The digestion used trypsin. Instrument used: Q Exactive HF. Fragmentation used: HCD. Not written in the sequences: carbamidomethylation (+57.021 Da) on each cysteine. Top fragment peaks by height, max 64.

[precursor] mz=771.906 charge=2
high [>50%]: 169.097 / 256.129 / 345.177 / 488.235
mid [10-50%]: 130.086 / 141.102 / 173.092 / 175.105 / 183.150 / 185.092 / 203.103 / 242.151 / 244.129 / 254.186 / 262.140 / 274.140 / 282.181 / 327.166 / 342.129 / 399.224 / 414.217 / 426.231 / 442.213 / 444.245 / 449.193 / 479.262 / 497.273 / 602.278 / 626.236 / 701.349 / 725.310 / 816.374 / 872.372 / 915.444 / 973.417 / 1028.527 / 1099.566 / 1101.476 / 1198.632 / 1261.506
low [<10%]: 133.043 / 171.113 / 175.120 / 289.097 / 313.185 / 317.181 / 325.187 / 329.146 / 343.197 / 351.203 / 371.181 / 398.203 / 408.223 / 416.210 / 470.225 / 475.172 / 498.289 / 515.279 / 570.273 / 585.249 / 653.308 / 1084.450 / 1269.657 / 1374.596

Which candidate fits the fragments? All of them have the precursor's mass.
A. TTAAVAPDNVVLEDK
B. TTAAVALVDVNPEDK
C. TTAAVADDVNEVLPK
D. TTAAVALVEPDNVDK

Candidate B: TTAAVALVDVNPEDK. Matches among the b and y ions: 10 for A, 14 for B, 9 for C and 12 for D.

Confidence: high
Annotated peaks:
488.235 y4
256.129 b3-H2O
345.177 b4
1099.566 y10
185.092 b2-H2O
274.140 b3
602.278 y5
915.444 y8
816.374 y7
1028.527 y9
262.140 y2
701.349 y6
327.166 b4-H2O
203.103 b2
242.151 internal-AAV
342.129 internal-PED
244.129 y2-H2O
1198.632 y11
444.245 b5
497.273 b6-H2O
399.224 internal-ALVD
130.086 y1-NH3
175.105 a2
426.231 b5-H2O
173.092 internal-TA
317.181 a4
585.249 y5-NH3
171.113 internal-AV
313.185 internal-AAVA
470.225 y4-H2O
515.279 b6
329.146 internal-DVN
343.197 internal-TAAV